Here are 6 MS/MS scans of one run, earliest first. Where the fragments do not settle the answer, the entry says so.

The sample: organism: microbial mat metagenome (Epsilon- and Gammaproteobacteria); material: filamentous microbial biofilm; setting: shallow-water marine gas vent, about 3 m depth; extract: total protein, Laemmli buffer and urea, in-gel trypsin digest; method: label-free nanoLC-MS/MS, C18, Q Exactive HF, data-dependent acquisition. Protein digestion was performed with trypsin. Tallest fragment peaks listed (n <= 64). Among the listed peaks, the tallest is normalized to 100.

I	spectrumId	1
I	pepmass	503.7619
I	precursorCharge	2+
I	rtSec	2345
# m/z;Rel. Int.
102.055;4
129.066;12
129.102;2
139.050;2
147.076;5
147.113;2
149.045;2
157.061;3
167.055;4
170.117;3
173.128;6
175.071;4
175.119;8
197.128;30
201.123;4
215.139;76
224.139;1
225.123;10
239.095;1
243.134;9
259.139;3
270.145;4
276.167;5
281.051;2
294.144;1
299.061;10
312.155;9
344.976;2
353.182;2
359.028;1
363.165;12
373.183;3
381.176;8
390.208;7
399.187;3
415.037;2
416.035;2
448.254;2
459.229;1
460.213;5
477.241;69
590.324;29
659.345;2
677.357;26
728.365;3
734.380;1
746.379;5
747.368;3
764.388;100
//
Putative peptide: EISSISNTR
Probability: 0.99
Modifications: none | Bonds covered: 7 of 8 | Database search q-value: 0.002 | Measured neutral mass: 1005.509 Da
Peak labels: 102.055 (a1); 147.076 (int SS-28); 157.061 (int SS-18); 173.128 (int IS-28); 175.071 (int SS); 175.119 (y1); 201.123 (int IS); 215.139 (a2); 225.123 (b2-18); 243.134 (b2); 259.139 (y2-17); 276.167 (y2); 312.155 (b3-18); 373.183 (y3-17); 390.208 (y3); 399.187 (b4-18); 459.229 (y4-18); 460.213 (y4-17); 477.241 (y4); 590.324 (y5); 659.345 (y6-18); 677.357 (y6); 746.379 (y7-18); 747.368 (y7-17); 764.388 (y7)

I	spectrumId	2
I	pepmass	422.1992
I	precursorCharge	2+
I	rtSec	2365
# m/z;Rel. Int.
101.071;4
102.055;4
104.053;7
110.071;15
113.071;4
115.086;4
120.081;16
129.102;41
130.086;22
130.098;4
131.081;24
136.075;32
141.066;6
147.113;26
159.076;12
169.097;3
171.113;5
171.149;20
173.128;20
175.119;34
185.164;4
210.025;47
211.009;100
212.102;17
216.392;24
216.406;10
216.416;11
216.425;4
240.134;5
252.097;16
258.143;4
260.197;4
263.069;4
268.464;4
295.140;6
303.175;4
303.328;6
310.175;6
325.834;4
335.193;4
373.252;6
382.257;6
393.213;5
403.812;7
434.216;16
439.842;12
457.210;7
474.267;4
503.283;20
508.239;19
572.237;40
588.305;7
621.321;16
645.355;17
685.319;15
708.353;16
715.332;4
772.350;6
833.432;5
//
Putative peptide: ASIDM(ox)YK
Probability: 0.98
Modifications: oxidation on M5 | Bonds covered: 6 of 6 | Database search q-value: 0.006 | Measured neutral mass: 842.384 Da
Peak labels: 104.053 (imm. M); 129.102 (y1-18); 130.086 (y1-17); 131.081 (a2); 136.075 (imm. Y); 141.066 (b2-18); 147.113 (y1); 159.076 (b2); 310.175 (y2); 393.213 (y3-64); 457.210 (y3); 508.239 (y4-64); 572.237 (y4); 621.321 (y5-64); 685.319 (y5); 708.353 (y6-64); 772.350 (y6)

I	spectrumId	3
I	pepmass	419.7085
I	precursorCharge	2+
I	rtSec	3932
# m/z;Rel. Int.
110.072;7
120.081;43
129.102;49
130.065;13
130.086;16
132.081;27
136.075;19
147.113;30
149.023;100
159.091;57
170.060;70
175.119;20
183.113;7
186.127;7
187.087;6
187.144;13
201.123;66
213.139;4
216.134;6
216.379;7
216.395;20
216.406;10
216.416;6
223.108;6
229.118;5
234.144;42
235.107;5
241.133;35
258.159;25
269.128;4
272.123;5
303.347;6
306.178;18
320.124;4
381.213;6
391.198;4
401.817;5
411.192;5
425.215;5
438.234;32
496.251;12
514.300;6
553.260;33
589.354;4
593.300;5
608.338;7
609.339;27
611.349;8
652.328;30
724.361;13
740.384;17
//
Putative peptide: WVDGFSK
Probability: 0.98
Modifications: none | Bonds covered: 6 of 6 | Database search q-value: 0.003 | Measured neutral mass: 837.402 Da
Peak labels: 120.081 (imm. F); 129.102 (y1-18); 130.086 (y1-17); 147.113 (y1); 159.091 (imm. W); 216.134 (y2-18); 234.144 (y2); 258.159 (a2); 272.123 (int VDG); 320.124 (int DGF); 381.213 (y3); 411.192 (prec-17(2+)); 438.234 (y4); 553.260 (y5); 652.328 (y6)

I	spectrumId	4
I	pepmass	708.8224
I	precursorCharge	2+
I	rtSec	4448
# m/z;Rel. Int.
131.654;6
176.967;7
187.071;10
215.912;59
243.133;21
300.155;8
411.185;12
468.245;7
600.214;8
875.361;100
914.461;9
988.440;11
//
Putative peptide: EGLELPEDEEEK
Probability: 0.90
Modifications: none | Bonds covered: 4 of 11 | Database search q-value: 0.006 | Measured neutral mass: 1415.630 Da
Peak labels: 187.071 (b2); 243.133 (int LE); 300.155 (b3); 411.185 (b4-18); 600.214 (int PEDEE); 875.361 (y7); 988.440 (y8)

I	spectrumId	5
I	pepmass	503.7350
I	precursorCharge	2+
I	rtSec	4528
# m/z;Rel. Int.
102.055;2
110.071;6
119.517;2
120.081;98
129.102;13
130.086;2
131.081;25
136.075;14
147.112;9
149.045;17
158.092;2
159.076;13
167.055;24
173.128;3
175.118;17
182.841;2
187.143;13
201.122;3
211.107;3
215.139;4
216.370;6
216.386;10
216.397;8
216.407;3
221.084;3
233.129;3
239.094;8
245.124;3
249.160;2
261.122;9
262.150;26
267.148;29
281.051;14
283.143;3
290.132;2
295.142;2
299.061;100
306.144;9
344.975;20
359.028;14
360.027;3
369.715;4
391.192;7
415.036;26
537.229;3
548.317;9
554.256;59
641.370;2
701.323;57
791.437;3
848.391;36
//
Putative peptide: SAFFYESR
Probability: 0.95
Modifications: none | Bonds covered: 6 of 7 | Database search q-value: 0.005 | Measured neutral mass: 1005.455 Da
Peak labels: 102.055 (imm. E); 120.081 (imm. F); 131.081 (a2); 136.075 (imm. Y); 158.092 (y1-17); 159.076 (b2); 175.118 (y1); 245.124 (y2-17); 262.150 (y2); 267.148 (int FF-28); 295.142 (int FF); 306.144 (b3); 391.192 (y3); 537.229 (y4-17); 554.256 (y4); 701.323 (y5); 848.391 (y6)

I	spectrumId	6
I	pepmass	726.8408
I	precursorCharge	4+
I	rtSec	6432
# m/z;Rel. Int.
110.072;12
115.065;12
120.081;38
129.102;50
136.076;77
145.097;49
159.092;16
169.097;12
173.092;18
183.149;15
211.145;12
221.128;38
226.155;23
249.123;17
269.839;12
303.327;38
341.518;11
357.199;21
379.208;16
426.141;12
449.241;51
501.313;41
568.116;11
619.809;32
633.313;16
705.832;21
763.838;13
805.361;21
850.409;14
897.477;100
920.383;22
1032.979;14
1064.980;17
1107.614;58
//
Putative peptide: not identified
Measured neutral mass: 2903.334 Da